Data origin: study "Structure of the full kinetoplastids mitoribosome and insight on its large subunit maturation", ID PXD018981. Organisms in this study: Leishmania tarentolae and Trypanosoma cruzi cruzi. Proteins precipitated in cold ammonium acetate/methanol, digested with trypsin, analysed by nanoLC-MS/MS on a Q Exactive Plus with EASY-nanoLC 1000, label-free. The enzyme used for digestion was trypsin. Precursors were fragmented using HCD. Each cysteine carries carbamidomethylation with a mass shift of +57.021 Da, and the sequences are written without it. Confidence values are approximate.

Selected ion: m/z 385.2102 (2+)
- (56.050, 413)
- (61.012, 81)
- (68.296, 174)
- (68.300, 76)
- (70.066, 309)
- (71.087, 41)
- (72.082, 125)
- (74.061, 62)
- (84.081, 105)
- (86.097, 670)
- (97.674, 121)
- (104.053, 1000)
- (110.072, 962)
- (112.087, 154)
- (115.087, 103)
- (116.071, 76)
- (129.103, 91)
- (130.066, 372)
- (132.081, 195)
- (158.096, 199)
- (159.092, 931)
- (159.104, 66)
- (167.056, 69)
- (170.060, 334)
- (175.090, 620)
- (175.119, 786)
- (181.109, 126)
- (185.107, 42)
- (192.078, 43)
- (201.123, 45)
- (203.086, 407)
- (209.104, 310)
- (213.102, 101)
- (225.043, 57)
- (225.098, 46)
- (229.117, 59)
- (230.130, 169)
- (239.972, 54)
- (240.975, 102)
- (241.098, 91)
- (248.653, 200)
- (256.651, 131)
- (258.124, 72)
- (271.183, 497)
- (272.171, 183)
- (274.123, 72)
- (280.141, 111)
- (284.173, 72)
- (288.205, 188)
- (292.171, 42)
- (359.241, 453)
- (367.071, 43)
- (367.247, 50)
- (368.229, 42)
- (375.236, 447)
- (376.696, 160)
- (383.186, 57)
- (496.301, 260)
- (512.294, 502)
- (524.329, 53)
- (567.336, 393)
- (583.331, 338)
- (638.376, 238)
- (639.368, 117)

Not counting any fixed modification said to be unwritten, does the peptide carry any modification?
The answer is no.

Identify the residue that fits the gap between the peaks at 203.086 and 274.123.
The separation is 71.037, consistent with alanine (A) at residue mass 71.037.

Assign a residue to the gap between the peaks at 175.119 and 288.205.
The distance between the peaks is 113.086, which fits the residue mass of leucine or isoleucine (L/I), 113.084.

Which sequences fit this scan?
MAAAHLR
Estimated confidence: 0.98

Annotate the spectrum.
86.097 L/I immonium, 104.053 M immonium, 110.072 H immonium, 112.087 R-NH3 immonium, 175.090 a2, 175.119 y1, 181.109 AH-CO internal, 203.086 b2, 209.104 AH internal, 248.653 y4^2, 274.123 b3, 280.141 AAH internal, 284.173 y5^2, 288.205 y2, 376.696 precursor-NH3^2, 496.301 y4, 567.336 y5, 638.376 y6

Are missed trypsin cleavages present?
Missed sites: 0.

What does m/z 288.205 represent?
The m/z 288.205 peak is y2, meaning the last 2 residues (LR), charge 1+.

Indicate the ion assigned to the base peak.
mz=104.053; ion=M immonium; description=the immonium ion of methionine